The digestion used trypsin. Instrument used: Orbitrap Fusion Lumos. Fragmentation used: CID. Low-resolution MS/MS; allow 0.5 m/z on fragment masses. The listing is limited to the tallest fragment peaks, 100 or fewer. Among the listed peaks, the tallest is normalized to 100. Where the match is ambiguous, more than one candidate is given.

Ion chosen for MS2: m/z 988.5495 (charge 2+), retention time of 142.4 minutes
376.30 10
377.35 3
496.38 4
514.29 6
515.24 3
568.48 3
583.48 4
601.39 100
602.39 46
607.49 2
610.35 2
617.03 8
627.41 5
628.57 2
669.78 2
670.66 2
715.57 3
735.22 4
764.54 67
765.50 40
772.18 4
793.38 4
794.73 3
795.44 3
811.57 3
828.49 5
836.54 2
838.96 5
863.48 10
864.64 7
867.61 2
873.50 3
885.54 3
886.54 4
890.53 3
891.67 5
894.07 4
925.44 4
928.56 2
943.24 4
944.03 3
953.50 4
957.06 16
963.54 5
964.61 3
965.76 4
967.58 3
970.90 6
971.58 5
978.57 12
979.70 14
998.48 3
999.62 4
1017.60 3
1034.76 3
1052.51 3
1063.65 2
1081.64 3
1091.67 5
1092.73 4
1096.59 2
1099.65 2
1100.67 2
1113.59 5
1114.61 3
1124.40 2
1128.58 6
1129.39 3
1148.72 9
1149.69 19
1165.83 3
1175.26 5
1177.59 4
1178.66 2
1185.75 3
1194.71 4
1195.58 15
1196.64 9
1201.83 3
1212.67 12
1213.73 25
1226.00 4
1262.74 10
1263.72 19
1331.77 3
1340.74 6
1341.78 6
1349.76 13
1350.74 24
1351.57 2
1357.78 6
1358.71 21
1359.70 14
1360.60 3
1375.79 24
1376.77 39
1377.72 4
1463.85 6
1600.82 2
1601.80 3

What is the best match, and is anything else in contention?
1) ITADLLSNGIDVYPQK[TMT6plex] (99%)

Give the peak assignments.
601.39 y3; 764.54 y4; 602.39 y3 iso1; 765.50 y4 iso1; 1375.79 b13; 1358.71 b13-NH3; 1195.58 b12-NH3; 979.70 prec-H2O++; 1359.70 b13-NH3 iso1; 1349.76 y10; 978.57 y6; 1212.67 b12; 376.30 y1; 1262.74 y9; 863.48 y5; 1148.72 y8; 1196.64 b12-NH3 iso1; 1357.78 b13-H2O; 514.29 b5; 627.41 b6; 1091.67 y7; 1113.59 b11; 828.49 b8; 1194.71 b12-H2O; 496.38 b5-H2O; 1092.73 y7 iso1; 583.48 y3-H2O; 885.54 b9; 1114.61 b11 iso1; 1331.77 y10-H2O; 377.35 y1 iso1; 1096.59 b11-NH3; 628.57 b6 iso1; 1600.82 b15

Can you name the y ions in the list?
y1, y3, y4, y5, y6, y7, y8, y9 and y10.

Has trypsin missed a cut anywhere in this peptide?
Zero.